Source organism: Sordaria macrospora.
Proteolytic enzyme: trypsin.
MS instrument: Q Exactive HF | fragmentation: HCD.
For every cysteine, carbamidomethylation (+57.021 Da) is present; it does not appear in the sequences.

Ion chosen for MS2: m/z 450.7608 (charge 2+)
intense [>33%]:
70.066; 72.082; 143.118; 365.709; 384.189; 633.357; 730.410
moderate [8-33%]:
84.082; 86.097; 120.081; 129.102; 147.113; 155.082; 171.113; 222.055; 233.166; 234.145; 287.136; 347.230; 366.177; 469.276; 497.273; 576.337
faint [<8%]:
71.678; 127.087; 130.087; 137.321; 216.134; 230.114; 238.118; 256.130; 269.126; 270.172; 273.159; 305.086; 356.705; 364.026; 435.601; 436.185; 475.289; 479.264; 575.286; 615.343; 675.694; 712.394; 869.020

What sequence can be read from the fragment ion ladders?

The precursor's neutral mass is 899.507 Da, given m/z 450.7608 and charge 2+.

Reading the y ions from the C-terminus, with water plus a proton (19.018) as the start:
y1 147.113: +128.095 = K
y2 234.145: +87.032 = S
y3 347.230: +113.085 = L/I
y4 475.289: +128.059 = Q
y5 576.337: +101.048 = T
y6 633.357: +57.020 = G
y7 730.410: +97.053 = P
Mass difference, last y ion to MH+: 170.10 = a gap, perhaps A + V, or G + L/I

Reading, N- to C-terminus: [170.10]PGTQLSK (unresolved stretches are given as masses). L stands for leucine or isoleucine, which have the same mass.

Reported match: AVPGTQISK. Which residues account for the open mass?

- AV: calculated 170.106, observed 170.10
The whole peptide comes to 899.508 Da, against 899.507 measured.

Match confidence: 0.99
What each peak is:
ion	m/z
a2	143.118
imm P	70.066
imm V	72.082
y6	633.357
internal-PGTQ	384.189
y7^2	365.709
y7	730.410
y1	147.113
b2	171.113
imm L/I	86.097
y2	234.145
y1-H2O	129.102
internal-PGTQI	497.273
imm K-NH3	84.082
y5	576.337
internal-PG	155.082
y3	347.230
internal-GTQ	287.136
y1-NH3	130.087
internal-PGT	256.130
y7-H2O^2	356.705
internal-TQ	230.114
y2-H2O	216.134
y6-H2O	615.343
internal-GTQ-H2O	269.126
y4	475.289
internal-PG-CO	127.087
y7-H2O	712.394
internal-PGT-H2O	238.118